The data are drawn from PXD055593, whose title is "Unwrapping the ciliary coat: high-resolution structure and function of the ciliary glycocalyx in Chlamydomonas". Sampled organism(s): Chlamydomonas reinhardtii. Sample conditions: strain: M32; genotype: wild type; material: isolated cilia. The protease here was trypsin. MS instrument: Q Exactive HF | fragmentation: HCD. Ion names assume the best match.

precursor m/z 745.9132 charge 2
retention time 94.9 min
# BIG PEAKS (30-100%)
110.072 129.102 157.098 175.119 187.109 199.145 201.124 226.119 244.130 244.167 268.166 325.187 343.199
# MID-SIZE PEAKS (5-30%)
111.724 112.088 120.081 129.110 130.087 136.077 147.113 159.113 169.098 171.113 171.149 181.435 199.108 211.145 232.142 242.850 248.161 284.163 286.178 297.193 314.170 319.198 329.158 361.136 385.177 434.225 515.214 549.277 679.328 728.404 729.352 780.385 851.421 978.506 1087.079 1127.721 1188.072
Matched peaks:
| m/z | ion |
|---|---|
| 147.11 | y1 +K |
| 248.16 | y2 +T |
| 319.20 | y3 +A |
| 434.23 | y4 +D |
| 679.33 | y7 +SSA |
| 851.42 | y9 +AT |
| 157.10 | b2 +GV |
| 244.13 | b3 +S |
| 343.20 | b4 +V |
| 130.09 | y1-NH3 |
| 226.12 | b3-H2O |
| 325.19 | b4-H2O |
| 129.10 | a2 |
| 268.17 | int(VSV-H2O) |
| 286.18 | int(VSV) |
| 361.14 | int(SSAD) |
Suggested sequence: GVSVVVVATSSADATK
Assignment confidence: 0.99
Alternative assignments: none close
Modifications: none | Formula: C63H111N17O24 | Calculated mass: 1489.7988 Da | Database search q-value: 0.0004 | Order not fixed by the main ion series: G1-V2, A8-T9, S10-A12